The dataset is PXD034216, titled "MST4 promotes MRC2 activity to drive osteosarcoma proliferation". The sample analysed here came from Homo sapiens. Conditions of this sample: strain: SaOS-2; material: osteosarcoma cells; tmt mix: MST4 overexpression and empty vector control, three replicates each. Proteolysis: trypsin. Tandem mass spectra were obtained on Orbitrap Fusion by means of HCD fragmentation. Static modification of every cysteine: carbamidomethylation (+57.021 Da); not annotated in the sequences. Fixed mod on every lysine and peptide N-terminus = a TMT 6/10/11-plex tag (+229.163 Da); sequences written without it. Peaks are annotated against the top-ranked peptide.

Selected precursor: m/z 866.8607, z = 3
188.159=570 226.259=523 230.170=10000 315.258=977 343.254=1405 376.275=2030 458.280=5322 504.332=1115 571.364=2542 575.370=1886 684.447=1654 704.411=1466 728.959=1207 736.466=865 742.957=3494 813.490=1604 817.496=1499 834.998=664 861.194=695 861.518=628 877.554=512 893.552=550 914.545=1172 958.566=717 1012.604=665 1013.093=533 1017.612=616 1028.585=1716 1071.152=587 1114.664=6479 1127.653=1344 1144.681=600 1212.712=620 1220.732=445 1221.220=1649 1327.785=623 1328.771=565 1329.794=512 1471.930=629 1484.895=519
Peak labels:
230.170,cleaved tag
315.258,a1+
343.254,b1+
376.275,y1+
458.280,b2+
504.332,y2+
571.364,b3+
575.370,y3+
684.447,b4+
704.411,y4+
736.466,y9++
742.957,b9++
813.490,b5+
817.496,y5+
834.998,b11++
893.552,y12++
914.545,b6+
1012.604,b14++
1017.612,y7+
1028.585,b7+
1071.152,y15++
1114.664,y8+
1127.653,b8+
1471.930,y9+
1484.895,b9+
Peptide call: LDIIETNVKPSILEAQK
Confidence: 0.99
Formula: C109[13C]12H207N24[15N]3O34
Monoisotopic mass: 2597.5612 Da
Error: -0.4 ppm
Explained intensity: 83%
Source protein: Elongator complex protein 1 (ELP1, O95163)
Residues: 1102-1118
Residues the ladder does not order: none